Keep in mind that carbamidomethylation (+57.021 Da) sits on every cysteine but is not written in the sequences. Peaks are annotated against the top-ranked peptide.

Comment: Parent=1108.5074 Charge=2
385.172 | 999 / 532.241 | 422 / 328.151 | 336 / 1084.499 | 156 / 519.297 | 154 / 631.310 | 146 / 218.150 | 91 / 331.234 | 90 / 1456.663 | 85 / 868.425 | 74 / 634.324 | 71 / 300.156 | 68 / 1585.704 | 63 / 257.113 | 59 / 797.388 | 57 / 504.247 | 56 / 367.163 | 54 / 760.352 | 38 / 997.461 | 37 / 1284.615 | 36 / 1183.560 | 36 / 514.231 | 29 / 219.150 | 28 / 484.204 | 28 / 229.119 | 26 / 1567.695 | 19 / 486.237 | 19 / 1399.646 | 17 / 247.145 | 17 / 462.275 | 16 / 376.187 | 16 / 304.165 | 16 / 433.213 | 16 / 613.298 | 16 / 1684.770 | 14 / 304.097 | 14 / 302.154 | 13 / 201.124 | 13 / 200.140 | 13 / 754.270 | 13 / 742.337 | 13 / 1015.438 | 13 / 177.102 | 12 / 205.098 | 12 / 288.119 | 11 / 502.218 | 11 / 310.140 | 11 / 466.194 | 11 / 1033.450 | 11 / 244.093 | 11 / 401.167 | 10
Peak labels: internal-GF-CO = 177.10 | y2-H2O+ = 200.14 | y2-NH3+ = 201.12 | internal-GF = 205.10 | y2+ = 218.15 | internal-FV-CO = 219.15 | a2+ = 229.12 | internal-DAG = 244.09 | internal-FV = 247.15 | b2+ = 257.11 | internal-SEA = 288.12 | a3+ = 300.16 | internal-GMI = 302.15 | internal-DGM = 304.10 | internal-GFV = 304.17 | b3-H2O+ = 310.14 | b3+ = 328.15 | y3+ = 331.23 | b4-H2O+ = 367.16 | internal-FVE = 376.19 | b4+ = 385.17 | internal-VEGD = 401.17 | y4+ = 462.28 | a5+ = 504.25 | b5-H2O+ = 514.23 | y5+ = 519.30 | b5+ = 532.24 | b6-H2O+ = 613.30 | b6+ = 631.31 | y6+ = 634.32 | b7-H2O+ = 742.34 | b7+ = 760.35 | y7+ = 797.39 | y8+ = 868.43 | y9+ = 997.46 | b10-H2O+ = 1015.44 | b10+ = 1033.45 | y10+ = 1084.50 | y11+ = 1183.56 | y12+ = 1284.62 | y13+ = 1399.65 | y14+ = 1456.66 | y15-H2O+ = 1567.70 | y15+ = 1585.70 | y16+ = 1684.77
Top candidate: [Formyl]-IDAGFVEGDTVSEAYDGMIAK
ID confidence: 0.90
Runners-up: none
Molecular formula: C96H146N22O36S
Calculated mass: 2214.9991 Da
Intensity explained: 97%
Bonds covered: 18 of 20
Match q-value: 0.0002
Protein match: Uncharacterized protein (SMACR_01282, A0A8S8ZXI4)
Protein positions: 424-444
Neutral mass: 2215.000 Da
Order not shown by the fragments: I1-D2, A20-K21

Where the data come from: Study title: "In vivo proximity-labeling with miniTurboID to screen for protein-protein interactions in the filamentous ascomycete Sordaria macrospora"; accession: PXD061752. This one is from Sordaria macrospora. Proximity labeling (BioID) with a smaller miniTurboID biotin ligase was tested in the filamentous fungus Sordaria macrospora, using the STRIPAK interactor SCI1 as bait. Strains expressing SCI1-TurboID, SCI1-miniTurboID (complementing a sci1 deletion) or free TurboID (control) were grown in three biological replicates, and biotinylated proteins were enriched and identified by label-free LC-MS. The protease used was trypsin. The instrument was Q Exactive HF. Fragments with a clear isotope pattern were recalculated as singly charged ions.